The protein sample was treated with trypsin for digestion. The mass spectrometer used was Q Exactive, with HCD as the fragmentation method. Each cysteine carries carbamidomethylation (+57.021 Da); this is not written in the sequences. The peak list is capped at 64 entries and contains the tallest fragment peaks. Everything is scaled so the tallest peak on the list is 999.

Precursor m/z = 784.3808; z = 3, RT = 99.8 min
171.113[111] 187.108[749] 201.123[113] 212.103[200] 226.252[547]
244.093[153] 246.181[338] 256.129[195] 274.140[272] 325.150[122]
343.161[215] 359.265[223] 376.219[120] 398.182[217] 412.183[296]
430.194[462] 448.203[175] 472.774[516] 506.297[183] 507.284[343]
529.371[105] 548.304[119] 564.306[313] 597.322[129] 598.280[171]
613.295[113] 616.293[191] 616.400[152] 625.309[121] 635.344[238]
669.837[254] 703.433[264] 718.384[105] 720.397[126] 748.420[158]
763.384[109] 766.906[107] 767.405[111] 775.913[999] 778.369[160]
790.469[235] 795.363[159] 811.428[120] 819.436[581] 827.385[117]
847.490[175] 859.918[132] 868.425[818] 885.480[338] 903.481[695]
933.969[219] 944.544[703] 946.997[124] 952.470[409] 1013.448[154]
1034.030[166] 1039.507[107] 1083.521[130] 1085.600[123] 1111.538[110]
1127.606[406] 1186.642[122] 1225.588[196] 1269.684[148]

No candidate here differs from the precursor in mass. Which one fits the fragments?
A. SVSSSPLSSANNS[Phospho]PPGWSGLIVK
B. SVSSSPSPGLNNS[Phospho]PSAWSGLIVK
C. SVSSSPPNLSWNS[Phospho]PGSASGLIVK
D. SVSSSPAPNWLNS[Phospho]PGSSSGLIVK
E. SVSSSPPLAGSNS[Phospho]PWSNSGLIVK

Selected: D, SVSSSPAPNWLNS[Phospho]PGSSSGLIVK.

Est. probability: 0.99
Peaks accounted for: 246.18 -> y2 +VK, 359.27 -> y3 +I, 529.37 -> y5 +GL, 616.40 -> y6 +S, 703.43 -> y7 +S, 790.47 -> y8 +S, 847.49 -> y9 +G, 944.54 -> y10 +P, 472.77 -> y10++, 1111.54 -> y11 +S[Phospho], 1225.59 -> y12 +N, 613.30 -> y12++, 669.84 -> y13++ +L, 868.43 -> y16++ +PNW, 952.47 -> y18++ +PA, 1039.51 -> y20++ +SS, 187.11 -> b2 +SV, 274.14 -> b3 +S, 448.20 -> b5 +SS, 616.29 -> b7 +PA, 827.39 -> b9 +PN, 507.28 -> y11-H3PO4++, 1127.61 -> y12-H3PO4, 564.31 -> y12-H3PO4++, 819.44 -> y16-H3PO4++, 859.92 -> y16-NH3++, 903.48 -> y18-H3PO4++, 947.00 -> y19-H3PO4++, 1034.03 -> y21-H3PO4++, 256.13 -> b3-H2O, 343.16 -> b4-H2O, 430.19 -> b5-H2O, 598.28 -> b7-H2O, 778.37 -> parent-H2O+++, 171.11 -> int. GL, 212.10 -> int. PN, 398.18 -> int. PNW, 625.31 -> int. PNWLN